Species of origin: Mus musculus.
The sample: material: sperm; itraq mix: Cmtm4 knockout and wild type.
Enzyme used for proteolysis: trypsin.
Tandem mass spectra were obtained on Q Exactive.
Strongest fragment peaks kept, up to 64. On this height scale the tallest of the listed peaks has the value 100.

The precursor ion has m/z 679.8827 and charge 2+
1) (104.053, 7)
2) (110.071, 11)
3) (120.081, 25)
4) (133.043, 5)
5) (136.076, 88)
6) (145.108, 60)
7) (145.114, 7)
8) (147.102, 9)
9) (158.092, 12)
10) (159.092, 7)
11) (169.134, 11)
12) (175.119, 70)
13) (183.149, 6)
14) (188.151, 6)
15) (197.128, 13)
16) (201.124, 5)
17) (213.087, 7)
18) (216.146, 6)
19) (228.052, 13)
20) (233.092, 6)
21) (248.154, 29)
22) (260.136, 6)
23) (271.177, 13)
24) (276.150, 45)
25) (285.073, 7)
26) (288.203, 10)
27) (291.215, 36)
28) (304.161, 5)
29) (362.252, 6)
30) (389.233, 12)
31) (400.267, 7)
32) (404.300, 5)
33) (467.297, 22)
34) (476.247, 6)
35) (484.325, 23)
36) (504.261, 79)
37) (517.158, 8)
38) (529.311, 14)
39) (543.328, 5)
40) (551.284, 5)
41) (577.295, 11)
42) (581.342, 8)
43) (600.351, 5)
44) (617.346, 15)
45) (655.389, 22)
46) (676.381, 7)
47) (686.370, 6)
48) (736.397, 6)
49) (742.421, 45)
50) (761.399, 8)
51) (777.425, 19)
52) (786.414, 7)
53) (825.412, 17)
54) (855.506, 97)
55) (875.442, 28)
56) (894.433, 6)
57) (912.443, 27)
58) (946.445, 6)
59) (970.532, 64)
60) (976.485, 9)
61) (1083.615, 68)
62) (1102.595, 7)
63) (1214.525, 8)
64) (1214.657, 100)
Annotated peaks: 175.12: y1 +R | 288.20: y2 +L | 484.33: y4 +PV | 655.39: y6 +GN | 742.42: y7 +S | 855.51: y8 +L | 970.53: y9 +D | 1083.62: y10 +I | 276.15: b1 +[iTRAQ4plex]-M | 389.23: b2 +I | 504.26: b3 +D | 617.35: b4 +L | 761.40: b6 +SG | 875.44: b7 +N | 158.09: y1-17 | 271.18: y2-17 | 467.30: y4-17 | 581.34: y5-17 | 686.37: b5-18 | 248.15: a1 | 169.13: internal PV-28 | 197.13: internal PV | 201.12: internal LS | 104.05: Imm-M | 145.11: cleaved tag
Peptide matches: {"[iTRAQ4plex]-MIDLSGNPVLR": "99%"}
PTMs: an iTRAQ 4-plex tag on the N-terminus
Molecular formula: C56[13C]3H103N16[15N]O17S
Calculated mass: 1357.7510 Da
Matched intensity: 59%
Bonds covered: 9 of 10